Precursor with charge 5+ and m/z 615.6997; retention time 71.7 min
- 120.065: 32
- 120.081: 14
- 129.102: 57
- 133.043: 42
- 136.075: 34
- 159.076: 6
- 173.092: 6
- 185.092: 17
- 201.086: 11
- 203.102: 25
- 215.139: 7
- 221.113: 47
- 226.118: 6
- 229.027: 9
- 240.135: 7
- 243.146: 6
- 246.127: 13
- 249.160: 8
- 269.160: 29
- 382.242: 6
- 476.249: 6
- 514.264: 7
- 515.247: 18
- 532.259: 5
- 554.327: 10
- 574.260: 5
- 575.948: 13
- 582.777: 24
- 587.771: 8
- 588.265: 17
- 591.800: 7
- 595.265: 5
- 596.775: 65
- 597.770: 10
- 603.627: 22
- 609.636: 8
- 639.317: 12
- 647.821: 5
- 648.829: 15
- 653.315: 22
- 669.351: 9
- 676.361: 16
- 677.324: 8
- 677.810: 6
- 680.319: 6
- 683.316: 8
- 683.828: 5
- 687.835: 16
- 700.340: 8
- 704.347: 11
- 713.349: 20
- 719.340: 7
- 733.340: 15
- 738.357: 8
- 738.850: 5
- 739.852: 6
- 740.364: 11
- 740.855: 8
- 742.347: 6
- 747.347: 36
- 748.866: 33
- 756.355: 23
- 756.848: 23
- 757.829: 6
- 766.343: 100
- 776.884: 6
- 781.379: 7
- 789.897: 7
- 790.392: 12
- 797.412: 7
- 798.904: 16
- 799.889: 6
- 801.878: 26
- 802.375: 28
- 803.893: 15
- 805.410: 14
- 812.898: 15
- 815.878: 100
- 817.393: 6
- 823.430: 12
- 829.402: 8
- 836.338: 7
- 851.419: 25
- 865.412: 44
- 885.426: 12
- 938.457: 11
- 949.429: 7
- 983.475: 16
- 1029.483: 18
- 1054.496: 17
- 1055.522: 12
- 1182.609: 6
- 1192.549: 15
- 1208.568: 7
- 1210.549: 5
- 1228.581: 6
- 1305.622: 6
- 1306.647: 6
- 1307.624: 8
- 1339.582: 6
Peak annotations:
269.160: y2
382.242: y3
554.327: y5
669.351: y6
797.412: y7
983.475: y9
1054.496: y10
1182.609: y11
591.800: y11^2+
648.829: y12^2+
713.349: y13^2+
748.866: y14^2+
805.410: y15^2+
885.426: y16^2+
829.402: b7
1029.483: b9
515.247: b9^2+
1192.549: b10
596.775: b10^2+
1305.622: b11
653.315: b11^2+
733.340: b12^2+
704.347: y13-H2O^2+
739.852: y14-H2O^2+
740.364: y14-NH3^2+
587.771: b10-H2O^2+
588.265: b10-NH3^2+
133.043: immonium C(cam)
136.075: immonium Y
ID: KVDKNDEAEYIC[Carbamidomethyl]IAENKAGEQDATIHL (prob. 0.99)
Elemental formula: C130H208N36O48S; Theoretical neutral mass: 3073.4662 Da; Precursor error: -1.3 ppm; Matched intensity: 31%; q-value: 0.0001; From protein: Neural cell adhesion molecule 1 (NCAM1, P13591); Protein positions: 276-302; Protein's organism: Homo sapiens; Precursor neutral mass: 3073.462 Da
Apparently also in the isolation window: KEAFSLFDKDGDGTITT (3+, m/z 615.63): y1 120.065, y2 221.113, b4 476.249, b6 676.361, b7 823.430, b8 938.457

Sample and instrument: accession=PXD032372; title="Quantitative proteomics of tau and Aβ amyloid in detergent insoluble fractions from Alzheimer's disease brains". Organism: Homo sapiens. The sample: material: frontal cortex; clinical group: Alzheimer's disease. Proteolytic enzyme: Lys-N. Mass spectrometer: Orbitrap Eclipse. Fragmentation method: HCD.